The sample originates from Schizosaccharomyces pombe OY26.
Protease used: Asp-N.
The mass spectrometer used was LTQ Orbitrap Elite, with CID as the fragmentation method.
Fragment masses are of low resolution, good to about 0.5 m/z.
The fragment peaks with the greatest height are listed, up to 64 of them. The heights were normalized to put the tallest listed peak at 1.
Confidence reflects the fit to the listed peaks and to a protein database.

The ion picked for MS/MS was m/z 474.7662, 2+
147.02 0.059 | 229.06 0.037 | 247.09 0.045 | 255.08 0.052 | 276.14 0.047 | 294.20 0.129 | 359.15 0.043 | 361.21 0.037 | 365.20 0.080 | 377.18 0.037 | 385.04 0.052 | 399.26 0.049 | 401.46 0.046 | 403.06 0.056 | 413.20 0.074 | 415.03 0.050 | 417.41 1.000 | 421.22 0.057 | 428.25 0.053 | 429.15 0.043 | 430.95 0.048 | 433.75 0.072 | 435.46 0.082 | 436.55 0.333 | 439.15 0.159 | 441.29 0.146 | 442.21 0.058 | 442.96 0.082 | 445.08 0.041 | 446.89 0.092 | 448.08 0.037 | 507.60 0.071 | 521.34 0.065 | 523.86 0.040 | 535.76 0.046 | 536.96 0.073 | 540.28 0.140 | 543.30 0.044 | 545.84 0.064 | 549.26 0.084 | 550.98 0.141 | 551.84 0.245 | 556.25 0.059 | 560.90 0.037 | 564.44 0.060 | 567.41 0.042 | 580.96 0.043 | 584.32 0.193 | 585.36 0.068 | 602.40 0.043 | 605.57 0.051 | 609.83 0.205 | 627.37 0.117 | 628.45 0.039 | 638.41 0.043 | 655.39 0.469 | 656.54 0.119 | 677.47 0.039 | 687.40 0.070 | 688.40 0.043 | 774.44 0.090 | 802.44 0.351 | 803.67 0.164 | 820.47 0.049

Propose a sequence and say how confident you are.
DRLAQAFK
Certainty: 99%
Other contenders: n/a

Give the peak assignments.
255.08: b2-17 | 276.14: y2-18 | 294.20: y2 | 365.20: y3 | 417.41: y7(2+) | 428.25: a4 | 584.32: b5 | 585.36: b5 iso1 | 627.37: a6 | 638.41: b6-17 | 655.39: b6 | 656.54: b6 iso1 | 677.47: y6 | 774.44: a7 | 802.44: b7